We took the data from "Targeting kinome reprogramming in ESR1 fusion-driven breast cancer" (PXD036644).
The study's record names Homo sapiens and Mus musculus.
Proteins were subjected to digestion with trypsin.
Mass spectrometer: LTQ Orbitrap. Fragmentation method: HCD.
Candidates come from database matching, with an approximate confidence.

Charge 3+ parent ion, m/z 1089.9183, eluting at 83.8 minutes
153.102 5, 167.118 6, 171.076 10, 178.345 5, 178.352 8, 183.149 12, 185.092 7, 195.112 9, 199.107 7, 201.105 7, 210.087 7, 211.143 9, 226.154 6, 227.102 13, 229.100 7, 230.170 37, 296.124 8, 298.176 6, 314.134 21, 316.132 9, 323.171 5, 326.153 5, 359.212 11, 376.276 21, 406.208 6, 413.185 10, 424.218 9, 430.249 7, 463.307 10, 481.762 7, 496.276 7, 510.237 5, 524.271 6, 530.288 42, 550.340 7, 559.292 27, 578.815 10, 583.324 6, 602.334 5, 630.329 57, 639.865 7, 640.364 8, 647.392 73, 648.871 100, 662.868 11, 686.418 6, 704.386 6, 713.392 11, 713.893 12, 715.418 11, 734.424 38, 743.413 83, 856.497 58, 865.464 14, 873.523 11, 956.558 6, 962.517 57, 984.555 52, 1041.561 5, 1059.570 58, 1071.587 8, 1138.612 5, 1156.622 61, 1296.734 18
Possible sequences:
1. (+229.16)-EAEALLQSM(+15.99)GLTPESPIVPPPMSPSSK(+229.16), 0.90
PTMs: a TMT 6/10/11-plex tag on the N-terminus, oxidation on M9 and a TMT 6/10/11-plex tag on K27; Molecular formula: C138[13C]8H241N31[15N]2O46S2; Precursor mass error: +4.5 ppm; Cleavages seen: 17 of 26; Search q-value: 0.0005; From protein: Isoform 2B of Cytoplasmic dynein 1 intermediate chain 2 (DYNC1I2, Q13409-2); Residues: 59-85; Residues whose order the peaks leave open: M9-V18
Peaks accounted for: 376.276 (y1) | 463.307 (y2) | 550.340 (y3) | 647.392 (y4) | 734.424 (y5) | 865.464 (y6) | 962.517 (y7) | 481.762 (y7++) | 1059.570 (y8) | 530.288 (y8++) | 1156.622 (y9) | 578.815 (y9++) | 359.212 (b1) | 430.249 (b2) | 559.292 (b3) | 630.329 (b4) | 743.413 (b5) | 856.497 (b6) | 984.555 (b7) | 1071.587 (b8) | 1041.561 (y8-H2O) | 1138.612 (y9-H2O) | 602.334 (a4) | 715.418 (a5) | 956.558 (a7) | 167.118 (int(PP-CO)) | 183.149 (int(PI-CO)) | 185.092 (int(SP)) | 195.112 (int(PP)) | 199.107 (int(TP)) | 201.105 (int(PM-CO)) | 211.143 (int(PI)) | 227.102 (int(PE)) | 229.100 (int(PM)) | 296.124 (int(PES-H2O)) | 298.176 (int(SPI)) | 314.134 (int(PES)) | 316.132 (int(PMS)) | 326.153 (int(PPM)) | 413.185 (int(PPMS)) | 510.237 (int(PPPMS)) | 524.271 (int(PESPI)) | 230.170 (whole tag)